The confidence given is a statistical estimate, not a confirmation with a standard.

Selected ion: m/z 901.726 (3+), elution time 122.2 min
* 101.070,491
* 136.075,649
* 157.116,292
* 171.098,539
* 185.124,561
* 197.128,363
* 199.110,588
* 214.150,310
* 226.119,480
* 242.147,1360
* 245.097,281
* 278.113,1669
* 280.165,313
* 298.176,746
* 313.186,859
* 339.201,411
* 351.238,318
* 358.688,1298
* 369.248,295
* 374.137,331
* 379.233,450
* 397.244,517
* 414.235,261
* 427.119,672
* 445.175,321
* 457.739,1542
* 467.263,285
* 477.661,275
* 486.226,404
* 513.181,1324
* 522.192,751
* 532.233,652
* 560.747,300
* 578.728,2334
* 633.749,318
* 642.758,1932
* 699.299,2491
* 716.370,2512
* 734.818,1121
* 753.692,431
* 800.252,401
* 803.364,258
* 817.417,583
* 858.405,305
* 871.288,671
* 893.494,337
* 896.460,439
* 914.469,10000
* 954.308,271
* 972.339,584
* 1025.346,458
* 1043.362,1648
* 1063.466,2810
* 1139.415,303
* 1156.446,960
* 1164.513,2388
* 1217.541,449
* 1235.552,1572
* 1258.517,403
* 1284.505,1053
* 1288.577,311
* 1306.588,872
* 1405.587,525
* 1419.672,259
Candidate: YNC[Methylthio]PM[Oxidation]EATAIQLAATC[Methylthio]PTPSTQAGR
P(correct): 99%
Could also be: n/a
Modifications: methylthio (MMTS) blocking on C3, oxidation on M5 and methylthio (MMTS) blocking on C16; Calculated mass: 2702.1631 Da; Matched intensity: 61%; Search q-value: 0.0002; Order taken from the database: Y1-N2, C3-A9, P19-R25
Peak labels:
- 101.070: imm(Q)
- 136.075: imm(Y)
- 199.110: int(PT)
- 245.097: int(PM[Oxidation])
- 278.113: b2
- 313.186: int(AIQ)
- 358.688: y7++
- 374.137: int(PM[Oxidation]E)
- 414.235: int(TAIQ)
- 445.175: int(PM[Oxidation]EA)
- 457.739: y9++
- 532.233: y10++
- 716.370: y7
- 817.417: y8
- 896.460: y9-H2O
- 914.469: y9
- 954.308: b8-H2O
- 1025.346: b9-H2O
- 1043.362: b9
- 1063.466: y10
- 1139.415: b10-NH3
- 1156.446: b10
- 1164.513: y11
- 1217.541: y12-H2O
- 1235.552: y12
- 1284.505: b11
- 1288.577: y13-H2O
- 1306.588: y13
- 1419.672: y14

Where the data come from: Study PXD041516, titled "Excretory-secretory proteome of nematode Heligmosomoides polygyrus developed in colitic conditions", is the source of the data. Taxon: Heligmosomoides polygyrus bakeri. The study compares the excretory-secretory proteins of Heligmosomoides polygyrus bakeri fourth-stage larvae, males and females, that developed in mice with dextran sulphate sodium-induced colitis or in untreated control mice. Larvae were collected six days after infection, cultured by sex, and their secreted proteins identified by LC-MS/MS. Experimental condition: material: excretory-secretory products; time: L4 stage (6 days post infection). Peptides were generated by digestion with trypsin. MS used: LTQ Orbitrap Elite.